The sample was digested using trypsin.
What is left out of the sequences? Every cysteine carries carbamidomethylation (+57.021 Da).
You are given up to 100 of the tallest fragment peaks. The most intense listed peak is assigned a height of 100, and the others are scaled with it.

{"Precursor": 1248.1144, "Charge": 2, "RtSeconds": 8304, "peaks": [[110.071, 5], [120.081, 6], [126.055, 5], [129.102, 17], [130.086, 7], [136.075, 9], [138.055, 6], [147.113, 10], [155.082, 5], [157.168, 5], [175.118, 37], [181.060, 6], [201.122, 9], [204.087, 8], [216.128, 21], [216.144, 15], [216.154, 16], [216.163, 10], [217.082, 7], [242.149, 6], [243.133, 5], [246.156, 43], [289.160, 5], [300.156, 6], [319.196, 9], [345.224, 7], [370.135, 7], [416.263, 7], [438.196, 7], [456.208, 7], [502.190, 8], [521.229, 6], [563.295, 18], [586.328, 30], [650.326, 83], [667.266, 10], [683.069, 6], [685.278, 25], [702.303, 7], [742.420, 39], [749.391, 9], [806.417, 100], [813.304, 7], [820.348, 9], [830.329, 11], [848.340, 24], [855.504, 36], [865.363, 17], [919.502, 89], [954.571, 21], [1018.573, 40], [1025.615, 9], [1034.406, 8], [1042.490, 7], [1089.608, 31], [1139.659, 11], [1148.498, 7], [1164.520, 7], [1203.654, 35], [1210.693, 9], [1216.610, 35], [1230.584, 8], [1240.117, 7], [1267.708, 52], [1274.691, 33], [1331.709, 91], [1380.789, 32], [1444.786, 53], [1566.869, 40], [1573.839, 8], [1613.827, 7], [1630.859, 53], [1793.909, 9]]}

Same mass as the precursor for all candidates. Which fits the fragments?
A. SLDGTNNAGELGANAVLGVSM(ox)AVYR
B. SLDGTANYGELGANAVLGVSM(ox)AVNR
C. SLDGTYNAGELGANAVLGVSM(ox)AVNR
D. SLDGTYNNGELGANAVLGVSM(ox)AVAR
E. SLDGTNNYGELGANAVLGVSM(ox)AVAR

Final answer: E, SLDGTNNYGELGANAVLGVSM(ox)AVAR. Count the b and y ions that match: 4 for A, 3 for B, 3 for C, 20 for D and 22 for E.

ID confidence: 85%
Also possible: SLDGTNNYGELGANAVLGVSMAVSR, 10%
Marked peaks for the first candidate: imm. Y = 136.075, y1 = 175.118, b2 = 201.122, internal-LGA = 242.149, internal-EL = 243.133, y2 = 246.156, internal-GEL = 300.156, y3 = 345.224, y4 = 416.263, b5-18 = 456.208, y5 = 563.295, y6-64 = 586.328, y6 = 650.326, b7-17 = 685.278, b7 = 702.303, y8-64 = 742.420, y7 = 749.391, y8 = 806.417, b8-17 = 848.340, y9-64 = 855.504, b8 = 865.363, y9 = 919.502, y10-64 = 954.571, y10 = 1018.573, y11-64 = 1025.615, b10-17 = 1034.406, y11 = 1089.608, y12-64 = 1139.659, b11 = 1164.520, y12 = 1203.654, y13-64 = 1210.693, y14-64 = 1267.708, y13 = 1274.691, y14 = 1331.709, y15-64 = 1380.789, y15 = 1444.786, y16 = 1573.839, y17-17 = 1613.827, y17 = 1630.859, y18 = 1793.909